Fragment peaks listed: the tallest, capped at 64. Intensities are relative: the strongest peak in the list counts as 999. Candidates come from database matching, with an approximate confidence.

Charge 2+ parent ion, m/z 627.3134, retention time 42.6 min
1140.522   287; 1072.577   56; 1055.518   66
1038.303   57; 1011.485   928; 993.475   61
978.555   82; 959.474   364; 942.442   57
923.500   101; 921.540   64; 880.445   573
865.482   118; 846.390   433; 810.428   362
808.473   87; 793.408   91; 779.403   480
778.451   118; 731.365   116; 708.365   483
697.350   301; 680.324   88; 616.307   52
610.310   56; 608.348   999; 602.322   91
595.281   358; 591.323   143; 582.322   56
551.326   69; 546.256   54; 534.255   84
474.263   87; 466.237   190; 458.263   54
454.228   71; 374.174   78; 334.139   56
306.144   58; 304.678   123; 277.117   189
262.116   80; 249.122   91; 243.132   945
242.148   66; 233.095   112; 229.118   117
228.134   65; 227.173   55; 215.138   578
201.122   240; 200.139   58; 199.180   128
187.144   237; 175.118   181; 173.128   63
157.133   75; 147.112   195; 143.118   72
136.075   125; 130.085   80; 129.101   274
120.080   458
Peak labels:
  175.118 y1
  466.237 y4
  595.281 y5
  708.365 y6
  779.403 y7
  880.445 y8
  1011.485 y9
  1140.522 y10
  243.132 b2
  374.174 b3
  546.256 b5
  993.475 y9-H2O
  215.138 a2
  233.095 MT internal
  120.080 immonium F
Putative peptide: IEMTAIESGFR
Estimated probability: 99%
Molecular formula: C54H88N14O18S | Calculated mass: 1252.6122 Da | Precursor error: +0.1 ppm | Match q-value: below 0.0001 | Precursor neutral mass: 1252.612 Da

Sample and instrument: Derived from Caenorhabditis elegans. Conditions of this sample: material: embryos; treatment: heat stress (26 °C); extract: GFP-Trap immunoprecipitation. The enzyme used for digestion was trypsin. The instrument in this experiment was Orbitrap Exploris 480; ions were fragmented by HCD.